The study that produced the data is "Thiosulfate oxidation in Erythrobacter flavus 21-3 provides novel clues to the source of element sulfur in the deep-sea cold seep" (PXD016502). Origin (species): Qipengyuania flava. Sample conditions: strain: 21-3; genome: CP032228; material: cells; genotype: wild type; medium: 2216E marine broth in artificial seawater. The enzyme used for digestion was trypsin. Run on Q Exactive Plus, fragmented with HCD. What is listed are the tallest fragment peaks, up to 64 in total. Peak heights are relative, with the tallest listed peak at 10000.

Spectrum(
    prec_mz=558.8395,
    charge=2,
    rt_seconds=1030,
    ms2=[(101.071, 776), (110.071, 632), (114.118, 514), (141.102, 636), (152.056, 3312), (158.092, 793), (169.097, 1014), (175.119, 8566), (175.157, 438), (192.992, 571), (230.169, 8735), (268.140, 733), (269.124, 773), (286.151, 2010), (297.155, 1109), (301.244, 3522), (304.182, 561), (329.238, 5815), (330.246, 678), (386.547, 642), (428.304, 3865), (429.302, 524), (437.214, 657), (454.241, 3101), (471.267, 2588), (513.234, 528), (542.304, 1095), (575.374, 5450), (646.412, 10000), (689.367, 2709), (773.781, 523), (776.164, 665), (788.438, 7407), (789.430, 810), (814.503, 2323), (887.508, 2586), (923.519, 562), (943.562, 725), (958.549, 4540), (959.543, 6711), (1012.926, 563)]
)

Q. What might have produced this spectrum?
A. [TMT6plex]-VVFAPAQR - 0.99

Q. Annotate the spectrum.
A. [(101.071, "imm(Q)"), (141.102, "int. AP-CO"), (158.092, "y(1)-NH3"), (169.097, "int. AP"), (175.119, "y(1)"), (230.169, "cleaved tag"), (286.151, "y(2)-NH3"), (297.155, "int. PAQ"), (301.244, "a(1)"), (329.238, "b(1)"), (428.304, "b(2)"), (454.241, "y(4)-NH3"), (471.267, "y(4)"), (542.304, "y(5)"), (575.374, "b(3)"), (646.412, "b(4)"), (689.367, "y(6)"), (788.438, "y(7)"), (814.503, "b(6)")]

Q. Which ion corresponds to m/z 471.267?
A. You are looking at y(4) at m/z 471.267, which corresponds to the last 4 residues (PAQR), charge 1+.